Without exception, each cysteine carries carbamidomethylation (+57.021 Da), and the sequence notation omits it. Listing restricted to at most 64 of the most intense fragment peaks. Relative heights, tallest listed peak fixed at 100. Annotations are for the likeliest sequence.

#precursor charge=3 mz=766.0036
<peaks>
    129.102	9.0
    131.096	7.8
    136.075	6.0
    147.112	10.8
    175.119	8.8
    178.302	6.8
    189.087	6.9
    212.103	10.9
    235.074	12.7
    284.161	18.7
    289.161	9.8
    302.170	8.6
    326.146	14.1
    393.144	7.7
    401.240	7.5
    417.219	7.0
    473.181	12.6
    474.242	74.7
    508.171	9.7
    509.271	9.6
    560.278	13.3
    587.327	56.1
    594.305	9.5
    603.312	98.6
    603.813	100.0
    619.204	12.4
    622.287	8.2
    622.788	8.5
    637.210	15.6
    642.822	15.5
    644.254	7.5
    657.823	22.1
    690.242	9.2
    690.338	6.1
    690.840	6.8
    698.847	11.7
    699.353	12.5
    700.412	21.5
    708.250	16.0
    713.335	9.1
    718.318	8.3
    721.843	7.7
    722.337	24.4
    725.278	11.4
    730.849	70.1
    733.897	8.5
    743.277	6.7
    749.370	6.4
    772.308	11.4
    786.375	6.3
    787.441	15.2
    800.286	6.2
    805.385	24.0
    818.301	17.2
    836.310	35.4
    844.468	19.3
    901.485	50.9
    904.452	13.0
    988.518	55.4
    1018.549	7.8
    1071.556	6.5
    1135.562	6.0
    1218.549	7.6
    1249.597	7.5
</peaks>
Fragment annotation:
- y(1), 175.119
- int(PN), 212.103
- b(2), 235.074
- y(2), 289.161
- int(PNN), 326.146
- b(4), 393.144
- y(3), 417.219
- int(PNNM(ox)), 473.181
- y(4), 474.242
- b(5), 508.171
- y(5), 587.327
- b(6)-H2O, 619.204
- b(6), 637.210
- b(7)-CH4SO, 644.254
- b(7)-H2O, 690.242
- y(14)-CH4SO^2+, 698.847
- y(14)-CH4SO^2+ 13C, 699.353
- y(6), 700.412
- b(7), 708.250
- y(14)-H2O^2+, 721.843
- y(14)-NH3^2+, 722.337
- y(14)^2+, 730.849
- b(8)-CH4SO, 772.308
- y(7), 787.441
- b(8)-H2O, 818.301
- b(8), 836.310
- y(8), 844.468
- y(9), 901.485
- y(10), 988.518
- y(11)-CH4SO, 1071.556
- y(11), 1135.562
- y(12), 1249.597
Proposed peptides:
1. M(ox)SGTDEAQPNNM(ox)SGGSIIGQNR (99%)
Mods: oxidation on M1 and oxidation on M12
Elemental formula: C88H146N30O38S2
Monoisotopic mass: 2294.9856 Da
Protein match: Histone acetyltransferase HAC1 (HAC1, Q9C5X9)
Position in protein: 584-605
Taxon: Arabidopsis thaliana
Order not fixed by the main ion series: M1-S2, G3-T4, P9-N10

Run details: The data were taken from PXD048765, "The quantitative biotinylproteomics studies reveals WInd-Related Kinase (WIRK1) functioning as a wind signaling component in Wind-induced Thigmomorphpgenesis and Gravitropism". The sample originates from Arabidopsis thaliana. The instrument in this experiment was Orbitrap Fusion Lumos.